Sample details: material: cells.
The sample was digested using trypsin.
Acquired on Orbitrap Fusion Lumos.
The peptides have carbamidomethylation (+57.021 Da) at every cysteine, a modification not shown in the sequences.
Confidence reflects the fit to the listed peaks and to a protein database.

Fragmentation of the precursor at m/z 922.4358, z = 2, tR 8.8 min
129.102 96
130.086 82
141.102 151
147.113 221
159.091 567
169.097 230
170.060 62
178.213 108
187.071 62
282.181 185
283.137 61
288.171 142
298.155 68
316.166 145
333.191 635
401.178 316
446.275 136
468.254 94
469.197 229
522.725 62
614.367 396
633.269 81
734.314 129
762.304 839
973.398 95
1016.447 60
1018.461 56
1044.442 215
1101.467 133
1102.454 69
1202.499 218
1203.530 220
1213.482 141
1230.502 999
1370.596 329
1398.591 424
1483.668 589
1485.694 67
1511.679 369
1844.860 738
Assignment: REDMTEPGGAGEPALWK
Probability: 99%
Modified residues: none | Chemical formula: C79H122N22O27S | Error: -0.0 ppm | Intensity explained: 72% | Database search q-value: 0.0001 | Observed mass: 1842.857 Da
Fragment annotation:
  1230.502 b12
  762.304 b6
  333.191 y2
  159.091 imm(W)
  1398.591 b14
  614.367 y5
  1511.679 b15
  1370.596 a14
  401.178 b3
  169.097 PA internal
  147.113 y1
  1044.442 b10
  282.181 PAL internal
  141.102 PA-CO internal
  316.166 y2-NH3
  1213.482 b12-NH3
  446.275 y3
  1101.467 b11
  734.314 a6
  129.102 y1-H2O
  973.398 b9
  130.086 y1-NH3
  633.269 b5
  522.725 b10^2+
  187.071 GE internal
  1016.447 a10